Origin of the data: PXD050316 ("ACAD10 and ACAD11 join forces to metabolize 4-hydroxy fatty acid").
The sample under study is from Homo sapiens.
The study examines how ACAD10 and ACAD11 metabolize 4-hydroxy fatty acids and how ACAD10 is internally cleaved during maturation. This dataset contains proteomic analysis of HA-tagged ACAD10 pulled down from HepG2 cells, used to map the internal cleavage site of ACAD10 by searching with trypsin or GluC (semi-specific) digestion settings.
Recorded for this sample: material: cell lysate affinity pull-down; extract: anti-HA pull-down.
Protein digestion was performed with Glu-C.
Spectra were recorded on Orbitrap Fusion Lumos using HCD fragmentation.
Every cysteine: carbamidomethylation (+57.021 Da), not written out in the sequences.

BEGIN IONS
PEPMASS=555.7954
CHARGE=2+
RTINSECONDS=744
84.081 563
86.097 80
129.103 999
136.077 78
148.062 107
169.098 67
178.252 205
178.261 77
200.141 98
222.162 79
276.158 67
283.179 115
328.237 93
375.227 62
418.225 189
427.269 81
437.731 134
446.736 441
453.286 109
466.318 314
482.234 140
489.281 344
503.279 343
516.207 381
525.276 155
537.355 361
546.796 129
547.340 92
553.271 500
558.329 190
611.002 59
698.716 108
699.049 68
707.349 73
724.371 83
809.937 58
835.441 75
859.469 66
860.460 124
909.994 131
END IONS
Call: GRMHAPGKGLS (prob. 0.99)
PTMs: none; Precursor mass error: -0.1 ppm; Intensity explained: 44%; Cleavages seen: 6 of 10; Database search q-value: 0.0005; Protein: Small ribosomal subunit protein uS15 (RPS13, P62277); Residues: 2-12; Neutral mass: 1109.576 Da; Cleavage: one end was not made by the enzyme
Fragment ions: {"276.158": "y(3)", "558.329": "y(6)", "482.234": "b(4)", "553.271": "b(5)", "707.349": "b(7)", "835.441": "b(8)", "418.225": "b(8)^2", "446.736": "b(9)^2", "503.279": "b(10)^2", "437.731": "b(9)-18^2", "525.276": "a(5)", "546.796": "prec-18^2", "283.179": "internal-PGK", "453.286": "internal-PGKGL", "84.081": "immonium K-17", "86.097": "immonium L/I"}